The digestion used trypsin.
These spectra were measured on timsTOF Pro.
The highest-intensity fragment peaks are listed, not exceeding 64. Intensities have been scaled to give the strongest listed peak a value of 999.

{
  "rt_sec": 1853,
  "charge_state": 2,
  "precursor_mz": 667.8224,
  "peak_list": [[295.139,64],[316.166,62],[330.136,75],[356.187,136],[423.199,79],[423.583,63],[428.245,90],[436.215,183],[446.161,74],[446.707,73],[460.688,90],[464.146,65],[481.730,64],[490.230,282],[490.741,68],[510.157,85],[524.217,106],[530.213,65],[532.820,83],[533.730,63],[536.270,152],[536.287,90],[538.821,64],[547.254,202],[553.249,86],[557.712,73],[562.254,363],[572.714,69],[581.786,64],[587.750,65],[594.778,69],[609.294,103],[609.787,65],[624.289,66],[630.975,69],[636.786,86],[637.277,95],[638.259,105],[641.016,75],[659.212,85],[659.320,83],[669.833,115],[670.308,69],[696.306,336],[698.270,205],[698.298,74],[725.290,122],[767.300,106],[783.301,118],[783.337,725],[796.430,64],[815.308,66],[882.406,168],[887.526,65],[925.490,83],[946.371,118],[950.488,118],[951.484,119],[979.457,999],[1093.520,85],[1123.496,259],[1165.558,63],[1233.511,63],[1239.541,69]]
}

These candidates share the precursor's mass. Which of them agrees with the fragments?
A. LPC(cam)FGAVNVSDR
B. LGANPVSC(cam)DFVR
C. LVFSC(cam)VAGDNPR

B; LGANPVSC(cam)DFVR. Matched b and y ions: 0 for A, 7 for B and 0 for C.

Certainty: almost certain, 99%
Matched peaks:
m/z 979.46: y8
m/z 783.34: y6
m/z 696.31: y5
m/z 490.23: y8++
m/z 547.25: y9++
m/z 436.22: b5-NH3
m/z 882.41: y7
m/z 356.19: b4
m/z 510.16: SC(cam)DF internal